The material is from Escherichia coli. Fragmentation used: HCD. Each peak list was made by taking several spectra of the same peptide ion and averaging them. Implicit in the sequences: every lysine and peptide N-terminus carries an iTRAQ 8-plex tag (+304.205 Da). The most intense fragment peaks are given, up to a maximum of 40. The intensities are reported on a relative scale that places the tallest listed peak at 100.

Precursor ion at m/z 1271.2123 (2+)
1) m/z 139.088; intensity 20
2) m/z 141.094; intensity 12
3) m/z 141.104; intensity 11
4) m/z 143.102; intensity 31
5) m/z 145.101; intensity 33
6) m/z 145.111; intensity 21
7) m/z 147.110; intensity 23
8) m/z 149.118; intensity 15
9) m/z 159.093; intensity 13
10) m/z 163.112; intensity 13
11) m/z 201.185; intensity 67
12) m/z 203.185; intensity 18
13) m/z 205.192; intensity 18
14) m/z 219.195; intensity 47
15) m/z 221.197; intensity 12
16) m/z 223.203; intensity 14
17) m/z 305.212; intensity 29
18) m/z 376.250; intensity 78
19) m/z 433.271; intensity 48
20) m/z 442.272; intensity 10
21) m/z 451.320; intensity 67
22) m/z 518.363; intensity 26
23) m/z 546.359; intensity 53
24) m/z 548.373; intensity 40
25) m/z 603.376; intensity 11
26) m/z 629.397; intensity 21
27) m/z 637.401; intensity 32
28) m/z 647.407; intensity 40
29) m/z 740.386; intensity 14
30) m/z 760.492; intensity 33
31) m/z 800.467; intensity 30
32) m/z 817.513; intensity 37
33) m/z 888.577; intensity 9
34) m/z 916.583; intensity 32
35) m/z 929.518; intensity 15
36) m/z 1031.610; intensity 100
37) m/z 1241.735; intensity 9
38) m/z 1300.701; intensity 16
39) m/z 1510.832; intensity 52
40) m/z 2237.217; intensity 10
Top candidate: AGLTLGVDPLGGSGIEYWK
Confidence in the match: very strong, 99%
Monoisotopic mass: 2540.4100 Da
Protein match: Phosphoglucomutase (pgm, P36938)
Protein's organism: Escherichia coli
Annotation: 159.093 is immonium W, 305.212 is intact tag, 376.250 is b(1), 433.271 is b(2), 451.320 is y(1), 518.363 is a(3), 546.359 is b(3), 629.397 is b(4)-H2O, 637.401 is y(2), 647.407 is b(4), 760.492 is b(5), 800.467 is y(3), 817.513 is b(6), 888.577 is a(7), 916.583 is b(7), 929.518 is y(4), 1031.610 is b(8), 1300.701 is y(9), 1510.832 is y(11)